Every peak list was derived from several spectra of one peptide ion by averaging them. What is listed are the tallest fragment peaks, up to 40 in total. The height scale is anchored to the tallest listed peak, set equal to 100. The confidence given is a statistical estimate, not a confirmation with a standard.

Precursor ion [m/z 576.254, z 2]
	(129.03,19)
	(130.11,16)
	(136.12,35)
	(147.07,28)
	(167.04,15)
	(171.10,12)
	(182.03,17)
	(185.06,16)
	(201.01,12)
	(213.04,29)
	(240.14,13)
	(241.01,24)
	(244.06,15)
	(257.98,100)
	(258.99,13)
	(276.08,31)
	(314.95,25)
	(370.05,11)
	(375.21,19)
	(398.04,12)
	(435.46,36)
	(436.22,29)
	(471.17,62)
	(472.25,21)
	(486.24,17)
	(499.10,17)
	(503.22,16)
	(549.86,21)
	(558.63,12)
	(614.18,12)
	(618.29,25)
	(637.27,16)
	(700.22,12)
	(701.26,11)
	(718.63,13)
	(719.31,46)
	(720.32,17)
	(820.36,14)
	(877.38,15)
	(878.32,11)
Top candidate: C[+57.0215]NGTTDQVEK
How sure: 0.99
Formula: C44H74N14O20S
Intensity explained: 43%
Bond coverage: 8 of 9
Taxon: Zea mays
Residues the ladder does not order: C1-N2
Annotated peaks: y1-H2O+ 129.03, y1+ 147.07, b2-NH3+ 257.98, y2+ 276.08, b3-NH3+ 314.95, y3+ 375.21, y4-NH3+ 486.24, y4+ 503.22, y5+ 618.29, y6+ 719.31, y6+ iso1 720.32, y7+ 820.36, y8+ 877.38, y8+ iso1 878.32

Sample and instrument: Origin (species): Zea mays. Note that fragmentation was by HCD. Fragment masses are of low resolution, good to about 0.5 m/z.